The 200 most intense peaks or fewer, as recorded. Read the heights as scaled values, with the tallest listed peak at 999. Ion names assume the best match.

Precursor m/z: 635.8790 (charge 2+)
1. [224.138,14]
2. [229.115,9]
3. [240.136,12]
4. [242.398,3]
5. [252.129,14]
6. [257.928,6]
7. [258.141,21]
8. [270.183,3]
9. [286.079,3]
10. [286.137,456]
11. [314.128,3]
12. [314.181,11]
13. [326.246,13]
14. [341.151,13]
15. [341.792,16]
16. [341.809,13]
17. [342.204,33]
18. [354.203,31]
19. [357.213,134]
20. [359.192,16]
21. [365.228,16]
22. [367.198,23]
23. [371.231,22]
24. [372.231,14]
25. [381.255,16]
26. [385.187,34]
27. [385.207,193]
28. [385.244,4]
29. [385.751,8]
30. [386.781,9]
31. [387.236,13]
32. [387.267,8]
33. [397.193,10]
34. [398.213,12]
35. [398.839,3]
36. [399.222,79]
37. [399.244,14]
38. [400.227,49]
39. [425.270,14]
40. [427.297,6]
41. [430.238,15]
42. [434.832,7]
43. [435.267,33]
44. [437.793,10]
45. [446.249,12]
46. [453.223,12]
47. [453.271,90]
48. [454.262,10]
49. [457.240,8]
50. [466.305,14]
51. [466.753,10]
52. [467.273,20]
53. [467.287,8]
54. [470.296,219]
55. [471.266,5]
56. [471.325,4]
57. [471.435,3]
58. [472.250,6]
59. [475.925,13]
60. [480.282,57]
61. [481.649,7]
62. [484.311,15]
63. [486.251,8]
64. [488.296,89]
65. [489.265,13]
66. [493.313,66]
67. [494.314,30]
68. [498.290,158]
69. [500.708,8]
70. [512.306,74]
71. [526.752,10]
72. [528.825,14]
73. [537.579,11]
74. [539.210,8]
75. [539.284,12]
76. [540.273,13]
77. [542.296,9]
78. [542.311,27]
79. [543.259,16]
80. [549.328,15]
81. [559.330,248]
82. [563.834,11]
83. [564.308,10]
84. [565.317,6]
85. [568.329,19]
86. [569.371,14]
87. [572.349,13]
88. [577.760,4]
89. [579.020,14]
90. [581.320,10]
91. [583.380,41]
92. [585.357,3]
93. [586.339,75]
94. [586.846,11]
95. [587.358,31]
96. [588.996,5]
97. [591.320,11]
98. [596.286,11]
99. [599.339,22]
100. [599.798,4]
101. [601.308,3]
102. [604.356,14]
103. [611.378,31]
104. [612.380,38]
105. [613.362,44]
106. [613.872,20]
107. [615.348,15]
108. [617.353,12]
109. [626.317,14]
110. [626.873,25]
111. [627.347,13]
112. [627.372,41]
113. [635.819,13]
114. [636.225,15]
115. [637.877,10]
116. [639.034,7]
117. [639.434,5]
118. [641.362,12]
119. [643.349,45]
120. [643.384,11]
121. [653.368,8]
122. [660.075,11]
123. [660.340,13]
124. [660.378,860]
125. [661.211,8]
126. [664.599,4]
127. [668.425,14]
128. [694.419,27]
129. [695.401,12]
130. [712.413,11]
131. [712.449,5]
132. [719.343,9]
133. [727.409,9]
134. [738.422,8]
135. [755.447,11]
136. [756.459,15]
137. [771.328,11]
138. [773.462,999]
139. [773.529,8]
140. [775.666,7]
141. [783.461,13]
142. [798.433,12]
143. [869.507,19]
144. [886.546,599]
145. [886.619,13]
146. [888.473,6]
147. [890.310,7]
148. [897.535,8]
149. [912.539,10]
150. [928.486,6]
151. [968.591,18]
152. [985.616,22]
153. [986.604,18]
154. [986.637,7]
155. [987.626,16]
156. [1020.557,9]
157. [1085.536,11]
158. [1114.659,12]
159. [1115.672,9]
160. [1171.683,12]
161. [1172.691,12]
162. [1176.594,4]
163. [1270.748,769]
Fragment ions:
258.141  a3
286.137  b3
314.181  QK[Carbamidomethyl] internal
326.246  VII internal
342.204  EVI internal
357.213  a4
367.198  b4-18
385.207  b4
387.236  y6^2+
399.222  GEVI internal
435.267  y7-17^2+
470.296  a5
471.266  y3-17
480.282  b5-18
484.311  y8-18^2+
488.296  y3
493.313  y8^2+
498.290  b5
542.311  y4-17
549.328  y9-17^2+
559.330  y4
583.380  a6
586.339  y10^2+
611.378  b6
626.873  prec-18^2+
627.372  prec-17^2+
643.349  y5-17
660.378  y5
694.419  b7-18
712.413  b7
755.447  y6-18
773.462  y6
783.461  b8
869.507  y7-17
886.546  y7
968.591  y8-17
985.616  y8
1114.659  y9
1115.672  y9 iso1
1171.683  y10
1172.691  y10 iso1
1270.748  prec
Sequence: VGEVIITAQK[Carbamidomethyl]R (70%) or another sequence or form (30%)
Neutral mass: 1269.743 Da

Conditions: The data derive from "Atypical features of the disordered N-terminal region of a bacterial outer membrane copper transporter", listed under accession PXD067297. The sample analysed here came from Caulobacter vibrioides NA1000. The sample: strain: NA1000; medium: PYE. Cleaved with trypsin. Instrument for these spectra: timsTOF Pro.